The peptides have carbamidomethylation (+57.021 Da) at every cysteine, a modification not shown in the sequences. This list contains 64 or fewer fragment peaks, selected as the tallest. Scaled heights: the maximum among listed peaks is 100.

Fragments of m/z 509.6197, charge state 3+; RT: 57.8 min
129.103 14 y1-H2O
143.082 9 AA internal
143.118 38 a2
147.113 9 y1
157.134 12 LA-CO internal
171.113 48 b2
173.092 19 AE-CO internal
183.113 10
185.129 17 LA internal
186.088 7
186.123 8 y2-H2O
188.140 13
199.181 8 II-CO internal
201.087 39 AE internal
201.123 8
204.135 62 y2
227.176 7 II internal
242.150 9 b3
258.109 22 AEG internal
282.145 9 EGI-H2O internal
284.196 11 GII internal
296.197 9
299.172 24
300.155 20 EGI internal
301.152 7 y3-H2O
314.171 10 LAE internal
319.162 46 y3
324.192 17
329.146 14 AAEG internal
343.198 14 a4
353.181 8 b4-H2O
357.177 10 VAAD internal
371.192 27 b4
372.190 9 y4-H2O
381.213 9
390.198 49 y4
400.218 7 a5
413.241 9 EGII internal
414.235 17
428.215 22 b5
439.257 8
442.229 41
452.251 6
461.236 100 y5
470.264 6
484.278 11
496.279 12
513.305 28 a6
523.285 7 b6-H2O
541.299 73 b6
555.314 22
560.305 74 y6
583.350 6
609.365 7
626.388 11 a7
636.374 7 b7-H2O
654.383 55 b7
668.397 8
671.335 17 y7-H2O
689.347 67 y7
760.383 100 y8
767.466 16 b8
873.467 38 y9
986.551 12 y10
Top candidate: VAAEGIILAEVAADGK (99%)
Mods: none | Elemental formula: C67H115N17O23 | Source protein: Elongation factor Ts (tsf, Q7N8P6) | Species: Photorhabdus laumondii | Stretches of unproven order: V1-A2

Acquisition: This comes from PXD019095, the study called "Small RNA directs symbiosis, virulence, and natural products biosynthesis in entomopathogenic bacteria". The sample material stems from Photorhabdus laumondii. The digesting enzyme was trypsin. Source instrument: Q Exactive.